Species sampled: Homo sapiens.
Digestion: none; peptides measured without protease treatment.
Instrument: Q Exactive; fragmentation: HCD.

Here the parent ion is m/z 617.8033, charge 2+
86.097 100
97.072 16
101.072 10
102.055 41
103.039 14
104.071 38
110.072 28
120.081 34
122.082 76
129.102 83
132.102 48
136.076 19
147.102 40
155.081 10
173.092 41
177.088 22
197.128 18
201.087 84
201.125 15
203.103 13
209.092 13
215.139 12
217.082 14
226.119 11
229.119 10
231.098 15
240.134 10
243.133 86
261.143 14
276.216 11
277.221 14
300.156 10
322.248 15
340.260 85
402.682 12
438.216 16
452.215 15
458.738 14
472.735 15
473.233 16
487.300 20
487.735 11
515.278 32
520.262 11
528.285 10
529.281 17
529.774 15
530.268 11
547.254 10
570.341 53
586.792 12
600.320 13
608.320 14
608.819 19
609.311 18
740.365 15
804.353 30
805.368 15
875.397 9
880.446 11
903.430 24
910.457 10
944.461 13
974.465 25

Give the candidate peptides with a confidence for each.
- AEM[Oxidation]KAQEVAEL (prob. 99%)

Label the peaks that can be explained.
86.10: imm(L/I), 101.07: imm(Q), 102.06: imm(E), 132.10: y1, 173.09: a2, 201.09: b2, 243.13: y2-H2O, 261.14: y2, 300.16: internal-EVA, 402.68: b7^2+, 452.22: b8^2+, 487.74: b9^2+, 547.25: b5, 804.35: b7, 903.43: b8, 974.47: b9

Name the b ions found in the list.
b2, b5, b7, b8 and b9.

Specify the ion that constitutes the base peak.
You are looking at imm(L/I) at m/z 86.097, which corresponds to the immonium ion of leucine or isoleucine.